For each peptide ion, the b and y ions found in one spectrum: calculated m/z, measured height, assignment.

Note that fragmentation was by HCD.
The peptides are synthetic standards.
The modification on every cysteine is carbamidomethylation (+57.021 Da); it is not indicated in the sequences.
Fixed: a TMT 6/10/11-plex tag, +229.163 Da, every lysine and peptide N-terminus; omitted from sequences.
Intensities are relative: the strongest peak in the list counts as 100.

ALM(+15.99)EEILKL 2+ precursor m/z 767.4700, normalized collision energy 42
mass:301.21, i:100, ann:b1+
mass:414.29, i:48, ann:b2+
mass:489.36, i:52, ann:y2+
mass:561.33, i:4, ann:b3+
mass:602.44, i:40, ann:y3+
mass:690.37, i:3, ann:b4+
mass:701.92, i:2, ann:b8++
mass:715.53, i:17, ann:y4+
mass:819.41, i:8, ann:b5+
mass:844.57, i:12, ann:y5+
mass:932.50, i:3, ann:b6+
mass:973.61, i:12, ann:y6+
mass:1045.58, i:2, ann:b7+

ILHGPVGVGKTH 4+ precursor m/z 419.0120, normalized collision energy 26
mass:156.08, i:61, ann:y1+
mass:257.12, i:12, ann:y2+
mass:297.20, i:85, ann:b3++
mass:307.69, i:2, ann:y3++
mass:325.71, i:59, ann:b4++
mass:336.21, i:16, ann:y4++
mass:341.88, i:37, ann:y8+++
mass:343.25, i:20, ann:b1+
mass:360.88, i:18, ann:y9+++
mass:374.24, i:8, ann:b5++
mass:385.74, i:8, ann:y5++
mass:406.57, i:13, ann:y10+++
mass:414.25, i:96, ann:y6++
mass:423.77, i:21, ann:b6++
mass:444.26, i:1, ann:y11+++
mass:452.28, i:20, ann:b7++
mass:456.34, i:100, ann:b2+
mass:463.78, i:41, ann:y7++
mass:472.97, i:38, ann:b10+++
mass:501.82, i:7, ann:b8++
mass:506.66, i:72, ann:b11+++
mass:512.31, i:63, ann:y8++
mass:530.33, i:3, ann:b9++
mass:540.82, i:86, ann:y9++
mass:593.40, i:28, ann:b3+
mass:609.35, i:4, ann:y10++
mass:614.38, i:2, ann:y3+
mass:650.42, i:18, ann:b4+
mass:671.40, i:13, ann:y4+
mass:770.47, i:2, ann:y5+
mass:827.49, i:6, ann:y6+
mass:926.56, i:2, ann:y7+

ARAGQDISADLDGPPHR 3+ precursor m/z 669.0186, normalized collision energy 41
mass:175.12, i:66, ann:y1+
mass:229.16, i:9, ann:b2++
mass:253.65, i:1, ann:y4++
mass:282.16, i:2, ann:y5++
mass:293.19, i:7, ann:b4++
mass:301.21, i:14, ann:b1+
mass:312.18, i:7, ann:y2+
mass:357.22, i:8, ann:b5++
mass:409.23, i:15, ann:y3+
mass:414.73, i:100, ann:b6++
mass:457.31, i:3, ann:b2+
mass:471.27, i:6, ann:b7++
mass:506.28, i:13, ann:y4+
mass:514.79, i:11, ann:b8++
mass:550.31, i:9, ann:b9++
mass:563.30, i:86, ann:y5+
mass:585.37, i:15, ann:b4+
mass:589.30, i:2, ann:y11++
mass:607.82, i:37, ann:b10++
mass:664.36, i:2, ann:b11++
mass:678.33, i:4, ann:y6+
mass:713.43, i:5, ann:b5+
mass:721.88, i:5, ann:b12++
mass:791.42, i:5, ann:y7+
mass:828.45, i:22, ann:b6+
mass:906.44, i:3, ann:y8+
mass:941.54, i:2, ann:b7+
mass:1028.57, i:2, ann:b8+
mass:1064.51, i:4, ann:y10+
mass:1099.61, i:2, ann:b9+
mass:1177.60, i:1, ann:y11+
mass:1214.63, i:6, ann:b10+

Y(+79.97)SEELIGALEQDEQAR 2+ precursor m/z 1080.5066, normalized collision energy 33
mass:175.12, i:34, ann:y1+
mass:246.16, i:12, ann:y2+
mass:374.21, i:28, ann:y3+
mass:473.20, i:40, ann:b1+
mass:503.26, i:97, ann:y4+
mass:560.23, i:12, ann:b2+
mass:618.28, i:14, ann:y5+
mass:689.27, i:29, ann:b3+
mass:746.34, i:34, ann:y6+
mass:818.32, i:59, ann:b4+
mass:875.39, i:24, ann:y7+
mass:931.40, i:74, ann:b5+
mass:988.47, i:27, ann:y8+
mass:1044.49, i:80, ann:b6+
mass:1059.51, i:23, ann:y9+
mass:1101.51, i:25, ann:b7+
mass:1116.53, i:100, ann:y10+
mass:1172.54, i:27, ann:b8+
mass:1229.61, i:38, ann:y11+
mass:1285.63, i:18, ann:b9+
mass:1342.70, i:26, ann:y12+
mass:1414.67, i:12, ann:b10+
mass:1471.74, i:15, ann:y13+
mass:1542.73, i:5, ann:b11+
mass:1600.78, i:5, ann:y14+
mass:1657.76, i:19, ann:b12+
mass:1687.81, i:15, ann:y15+
mass:1786.80, i:5, ann:b13+
mass:1985.89, i:4, ann:b15+

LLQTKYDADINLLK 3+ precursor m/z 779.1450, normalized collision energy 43
mass:343.25, i:93, ann:b1+
mass:376.28, i:100, ann:y1+
mass:456.34, i:48, ann:b2+
mass:489.36, i:55, ann:y2+
mass:521.85, i:17, ann:b5++
mass:584.40, i:37, ann:b3+
mass:602.44, i:23, ann:y3+
mass:603.39, i:6, ann:b6++
mass:660.90, i:64, ann:b7++
mass:685.44, i:13, ann:b4+
mass:696.42, i:8, ann:b8++
mass:716.49, i:24, ann:y4+
mass:753.93, i:86, ann:b9++
mass:810.47, i:11, ann:b10++
mass:826.00, i:4, ann:y10++
mass:829.57, i:24, ann:y5+
mass:867.50, i:25, ann:b11++
mass:924.04, i:3, ann:b12++
mass:944.60, i:6, ann:y6+
mass:997.09, i:5, ann:y13++
mass:1015.63, i:14, ann:y7+
mass:1042.70, i:2, ann:b5+
mass:1130.66, i:5, ann:y8+
mass:1293.73, i:4, ann:y9+
mass:1320.79, i:5, ann:b7+
mass:1506.86, i:4, ann:b9+

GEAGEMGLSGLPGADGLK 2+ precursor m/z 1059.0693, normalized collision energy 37
mass:287.19, i:8, ann:b1+
mass:376.28, i:50, ann:y1+
mass:416.23, i:30, ann:b2+
mass:487.27, i:16, ann:b3+
mass:489.36, i:7, ann:y2+
mass:544.29, i:14, ann:b4+
mass:546.38, i:100, ann:y3+
mass:661.41, i:13, ann:y4+
mass:673.34, i:42, ann:b5+
mass:732.45, i:6, ann:y5+
mass:789.47, i:5, ann:y6+
mass:804.38, i:20, ann:b6+
mass:861.40, i:28, ann:b7+
mass:886.52, i:81, ann:y7+
mass:974.48, i:19, ann:b8+
mass:999.60, i:4, ann:y8+
mass:1056.63, i:8, ann:y9+
mass:1061.51, i:11, ann:b9+
mass:1118.53, i:27, ann:b10+
mass:1143.66, i:9, ann:y10+
mass:1231.62, i:22, ann:b11+
mass:1256.74, i:2, ann:y11+
mass:1313.76, i:4, ann:y12+
mass:1385.69, i:1, ann:b13+
mass:1444.80, i:2, ann:y13+
mass:1571.76, i:4, ann:b15+

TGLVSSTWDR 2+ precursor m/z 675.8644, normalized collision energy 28
mass:175.12, i:100, ann:y1+
mass:290.15, i:4, ann:y2+
mass:331.22, i:26, ann:b1+
mass:388.24, i:13, ann:b2+
mass:501.32, i:23, ann:b3+
mass:600.39, i:22, ann:b4+
mass:664.30, i:9, ann:y5+
mass:687.42, i:11, ann:b5+
mass:751.34, i:18, ann:y6+
mass:774.46, i:11, ann:b6+
mass:850.41, i:17, ann:y7+
mass:875.50, i:15, ann:b7+
mass:963.49, i:4, ann:y8+
mass:1020.51, i:23, ann:y9+
mass:1176.61, i:66, ann:b9+

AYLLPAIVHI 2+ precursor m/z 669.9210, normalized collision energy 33
mass:269.16, i:100, ann:y2+
mass:301.21, i:5, ann:b1+
mass:368.23, i:18, ann:y3+
mass:464.27, i:7, ann:b2+
mass:481.31, i:2, ann:y4+
mass:577.35, i:21, ann:b3+
mass:604.37, i:14, ann:b9++
mass:649.40, i:5, ann:y6+
mass:690.44, i:72, ann:b4+
mass:787.49, i:2, ann:b5+
mass:858.53, i:38, ann:b6+
mass:971.61, i:35, ann:b7+
mass:1070.68, i:41, ann:b8+

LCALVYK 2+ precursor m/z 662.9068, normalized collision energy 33
mass:343.25, i:96, ann:b1+
mass:376.28, i:60, ann:y1+
mass:503.28, i:45, ann:b2+
mass:539.34, i:100, ann:y2+
mass:574.32, i:58, ann:b3+
mass:638.41, i:66, ann:y3+
mass:687.41, i:80, ann:b4+
mass:751.49, i:34, ann:y4+
mass:786.47, i:72, ann:b5+
mass:822.53, i:27, ann:y5+
mass:949.54, i:19, ann:b6+
mass:982.56, i:59, ann:y6+

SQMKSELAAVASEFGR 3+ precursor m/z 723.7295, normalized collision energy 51
mass:175.12, i:100, ann:y1+
mass:232.14, i:22, ann:y2+
mass:317.20, i:50, ann:b1+
mass:379.21, i:53, ann:y3+
mass:383.20, i:7, ann:y7++
mass:445.26, i:64, ann:b2+
mass:454.24, i:6, ann:y9++
mass:467.28, i:20, ann:b4++
mass:508.25, i:17, ann:y4+
mass:510.80, i:16, ann:b5++
mass:575.32, i:100, ann:b6++
mass:576.30, i:39, ann:b3+
mass:595.28, i:16, ann:y5+
mass:631.86, i:51, ann:b7++
mass:666.32, i:16, ann:y6+
mass:667.38, i:39, ann:b8++
mass:702.90, i:14, ann:b9++
mass:765.39, i:19, ann:y7+
mass:836.43, i:13, ann:y8+
mass:907.46, i:12, ann:y9+
mass:1020.55, i:11, ann:y10+
mass:1149.63, i:7, ann:b6+
mass:1236.62, i:4, ann:y12+